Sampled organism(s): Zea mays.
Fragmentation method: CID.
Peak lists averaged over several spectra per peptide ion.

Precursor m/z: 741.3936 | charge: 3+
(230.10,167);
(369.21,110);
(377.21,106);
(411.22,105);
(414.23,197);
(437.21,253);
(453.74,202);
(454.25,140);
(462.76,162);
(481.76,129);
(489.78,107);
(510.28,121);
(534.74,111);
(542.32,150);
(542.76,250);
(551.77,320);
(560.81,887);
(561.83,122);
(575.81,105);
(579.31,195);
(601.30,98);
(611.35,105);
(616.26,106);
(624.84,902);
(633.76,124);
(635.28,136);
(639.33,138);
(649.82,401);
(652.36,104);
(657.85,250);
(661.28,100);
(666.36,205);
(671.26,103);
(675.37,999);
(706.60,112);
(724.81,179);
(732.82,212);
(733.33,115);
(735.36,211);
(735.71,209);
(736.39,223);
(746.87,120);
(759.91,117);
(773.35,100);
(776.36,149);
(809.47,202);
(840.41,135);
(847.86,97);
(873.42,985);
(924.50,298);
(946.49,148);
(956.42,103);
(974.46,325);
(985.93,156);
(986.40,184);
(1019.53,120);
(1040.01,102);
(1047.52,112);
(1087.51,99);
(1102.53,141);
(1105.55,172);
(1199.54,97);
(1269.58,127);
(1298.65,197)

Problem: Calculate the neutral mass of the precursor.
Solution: (m/z − 1.00728) × 3 = 2221.159 Da.

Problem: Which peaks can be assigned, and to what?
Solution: int. VDPV (411.22) | b4 (414.23) | y9++ (437.21) | b9-NH3++ (454.25) | b9++ (462.76) | b5 (542.32) | y11-H2O++ (542.76) | y11++ (551.77) | b11++ (560.81) | int. PAVDPV (579.31) | y12++ (601.30) | b12++ (624.84) | y13++ (649.82) | b13-H2O++ (666.36) | b13++ (675.37) | precursor-H2O+++ (735.36) | precursor-NH3+++ (735.71) | y8 (776.36) | b8 (809.47) | y9 (873.42) | b9 (924.50) | b19++ (946.49) | y10 (974.46) | y21++ (1047.52) | y11 (1102.53) | y13 (1298.65)

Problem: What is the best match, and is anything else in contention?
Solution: {"KGEVKPAVDPVQTPATSADSPK": 0.99}

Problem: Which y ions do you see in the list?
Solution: y8, y9, y10, y11, y12, y13 and y21.